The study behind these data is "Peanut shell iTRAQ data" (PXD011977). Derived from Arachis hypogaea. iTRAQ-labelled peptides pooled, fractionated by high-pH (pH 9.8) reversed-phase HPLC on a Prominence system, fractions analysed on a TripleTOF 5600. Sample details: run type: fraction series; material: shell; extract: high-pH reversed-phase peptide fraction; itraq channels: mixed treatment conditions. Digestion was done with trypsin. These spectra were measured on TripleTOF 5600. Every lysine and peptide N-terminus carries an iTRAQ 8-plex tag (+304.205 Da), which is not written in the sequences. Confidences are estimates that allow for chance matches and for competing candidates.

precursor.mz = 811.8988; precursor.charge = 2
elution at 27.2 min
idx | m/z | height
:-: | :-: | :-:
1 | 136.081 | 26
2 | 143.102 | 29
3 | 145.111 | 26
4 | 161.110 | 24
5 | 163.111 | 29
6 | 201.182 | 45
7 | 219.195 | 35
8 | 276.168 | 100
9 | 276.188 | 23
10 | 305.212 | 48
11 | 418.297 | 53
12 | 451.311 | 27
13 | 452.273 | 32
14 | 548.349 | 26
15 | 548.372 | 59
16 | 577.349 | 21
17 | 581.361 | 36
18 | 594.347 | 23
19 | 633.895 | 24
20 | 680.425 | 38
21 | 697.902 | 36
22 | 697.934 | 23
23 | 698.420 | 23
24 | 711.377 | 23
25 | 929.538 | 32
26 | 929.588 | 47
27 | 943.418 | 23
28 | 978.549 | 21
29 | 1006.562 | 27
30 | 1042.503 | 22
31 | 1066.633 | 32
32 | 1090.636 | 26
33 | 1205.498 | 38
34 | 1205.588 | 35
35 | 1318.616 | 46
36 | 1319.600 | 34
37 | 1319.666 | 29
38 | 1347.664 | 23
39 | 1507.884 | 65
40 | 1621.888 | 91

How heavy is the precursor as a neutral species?
That works out to 1621.783 Da: (m/z − 1.00728) × 2.

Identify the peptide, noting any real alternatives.
LYVYYPEDTR
P(correct): 99%

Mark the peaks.
y2 = 276.17; intact tag = 305.21; b1 = 418.30; b2 = 581.36; b3 = 680.43; y7 = 943.42; b5 = 1006.56; y8 = 1042.50; b8 = 1347.66

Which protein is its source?
Calmodulin-binding protein 60 B (Ahy_B01g055097, A0A445AV84), residues 374 to 383 (not unique: other genes encoding it, 1).